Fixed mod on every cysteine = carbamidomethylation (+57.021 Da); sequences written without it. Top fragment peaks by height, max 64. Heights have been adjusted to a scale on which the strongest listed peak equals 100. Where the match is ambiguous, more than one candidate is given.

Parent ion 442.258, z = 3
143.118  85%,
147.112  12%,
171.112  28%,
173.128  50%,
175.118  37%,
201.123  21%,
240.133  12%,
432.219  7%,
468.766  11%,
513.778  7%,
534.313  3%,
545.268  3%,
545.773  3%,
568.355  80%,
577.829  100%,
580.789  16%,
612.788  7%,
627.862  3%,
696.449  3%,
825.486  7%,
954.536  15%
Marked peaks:
147.112	y_1
568.355	y_5
696.449	y_6
825.486	y_7
954.536	y_8
534.313	y_9^2
577.829	y_10^2
171.112	b_2
468.766	y_8-H2O^2
240.133	b_3-H2O
143.118	a_2
173.128	internal SI-CO
201.123	internal SI
Peptide call: AVSIEEKPARPK
Confidence: 0.99
Mods: none | Chemical formula: C58H101N17O18 | Calculated monoisotopic mass: 1323.7510 Da | Intensity explained: 84% | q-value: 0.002 | Measured neutral mass: 1323.752 Da | Stretches of unproven order: A1-V2, P8-P11

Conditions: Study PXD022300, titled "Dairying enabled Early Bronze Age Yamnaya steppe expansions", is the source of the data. The sample: organism: Homo sapiens; material: dental calculus (ancient). Protease: trypsin. The instrument was Q Exactive HF.